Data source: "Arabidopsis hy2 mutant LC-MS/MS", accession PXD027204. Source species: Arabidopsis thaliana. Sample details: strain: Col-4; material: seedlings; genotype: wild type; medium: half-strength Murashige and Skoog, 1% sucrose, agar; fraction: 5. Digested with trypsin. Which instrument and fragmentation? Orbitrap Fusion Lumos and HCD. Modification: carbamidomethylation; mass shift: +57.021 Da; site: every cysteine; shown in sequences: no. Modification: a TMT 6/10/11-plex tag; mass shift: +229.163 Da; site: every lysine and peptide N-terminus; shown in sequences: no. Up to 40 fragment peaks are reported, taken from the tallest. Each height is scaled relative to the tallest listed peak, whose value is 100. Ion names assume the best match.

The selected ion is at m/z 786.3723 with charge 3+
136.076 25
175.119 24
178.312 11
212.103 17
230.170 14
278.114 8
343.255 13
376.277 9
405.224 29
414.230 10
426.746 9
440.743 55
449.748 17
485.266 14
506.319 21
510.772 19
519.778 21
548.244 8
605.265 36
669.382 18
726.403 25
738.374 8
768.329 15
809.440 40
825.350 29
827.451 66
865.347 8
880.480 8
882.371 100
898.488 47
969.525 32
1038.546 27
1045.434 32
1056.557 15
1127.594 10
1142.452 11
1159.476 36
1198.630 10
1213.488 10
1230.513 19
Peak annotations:
y1 +R 175.12
y5 548.24
y6 +G 605.27
y7 +Y 768.33
y8 +G 825.35
y9 +G 882.37
y10 +Y 1045.43
y11 +N 1159.48
y12 +A 1230.51
b1 +I 343.26
b2 +Y 506.32
b3 +Y 669.38
b4 +G 726.40
b5 +T 827.45
b6 +A 898.49
b7 +A 969.53
b8 +S 1056.56
b9 +A 1127.59
b10 +A 1198.63
y9-NH3 865.35
y11-NH3 1142.45
y12-NH3 1213.49
b5-H2O 809.44
b6-H2O 880.48
b8-H2O 1038.55
int NY 278.11
imm. Y 136.08
cleaved tag 230.17
Possible identities:
1. IYYGTAASAANYGGYGGNSDR (confidence 0.99)
Mods: only the fixed ones | Molecular formula: C100[13C]4H150N27[15N]O35 | Calculated mass: 2356.0923 Da | Intensity explained: 76% | Backbone bonds with an ion: 17 of 20 | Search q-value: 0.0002 | Observed mass: 2356.095 Da | Stretches of unproven order: G17-D20